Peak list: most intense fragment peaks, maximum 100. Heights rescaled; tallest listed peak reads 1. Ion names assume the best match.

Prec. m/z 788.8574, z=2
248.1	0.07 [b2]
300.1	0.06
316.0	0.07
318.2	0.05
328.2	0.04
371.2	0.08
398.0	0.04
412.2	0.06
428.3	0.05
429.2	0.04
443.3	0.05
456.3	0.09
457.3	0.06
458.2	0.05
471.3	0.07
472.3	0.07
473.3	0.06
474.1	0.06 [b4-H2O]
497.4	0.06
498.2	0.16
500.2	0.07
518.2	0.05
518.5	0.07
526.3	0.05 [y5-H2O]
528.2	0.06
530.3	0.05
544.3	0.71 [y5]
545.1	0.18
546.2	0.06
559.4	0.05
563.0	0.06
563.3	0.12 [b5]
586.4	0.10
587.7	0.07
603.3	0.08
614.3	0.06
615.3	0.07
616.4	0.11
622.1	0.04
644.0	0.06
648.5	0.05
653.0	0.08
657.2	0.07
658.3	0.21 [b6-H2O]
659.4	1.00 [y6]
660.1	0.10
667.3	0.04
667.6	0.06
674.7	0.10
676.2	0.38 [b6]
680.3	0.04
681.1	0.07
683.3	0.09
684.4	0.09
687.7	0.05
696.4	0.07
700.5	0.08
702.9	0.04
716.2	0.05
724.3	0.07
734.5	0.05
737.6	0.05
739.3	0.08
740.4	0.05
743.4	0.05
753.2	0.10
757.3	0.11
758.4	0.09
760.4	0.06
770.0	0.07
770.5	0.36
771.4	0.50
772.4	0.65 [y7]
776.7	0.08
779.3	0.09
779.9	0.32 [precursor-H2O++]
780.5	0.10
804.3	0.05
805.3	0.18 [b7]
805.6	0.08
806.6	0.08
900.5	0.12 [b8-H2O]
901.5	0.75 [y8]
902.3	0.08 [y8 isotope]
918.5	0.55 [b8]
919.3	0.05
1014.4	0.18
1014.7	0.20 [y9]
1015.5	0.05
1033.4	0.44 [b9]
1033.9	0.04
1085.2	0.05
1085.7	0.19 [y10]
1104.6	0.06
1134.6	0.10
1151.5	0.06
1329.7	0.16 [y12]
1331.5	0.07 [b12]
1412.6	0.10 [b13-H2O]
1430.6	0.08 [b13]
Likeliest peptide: SC(cam)DEALELDPNSVK (near certain)
Calculated mass: 1575.7087 Da | Mass error: -5.3 ppm | Explained intensity: 51% | Bond coverage: 9 of 13 | Precursor neutral mass: 1575.700 Da

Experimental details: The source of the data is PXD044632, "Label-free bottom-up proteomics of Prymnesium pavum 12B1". organism=Prymnesium parvum. Sample conditions: strain: 12B1; material: lyophilized cell pellet; extract: tryptic peptides (urea/SDS lysate). Enzyme: trypsin. Data were collected with CID fragmentation on Orbitrap Fusion. Fragment tolerance: 0.5 m/z.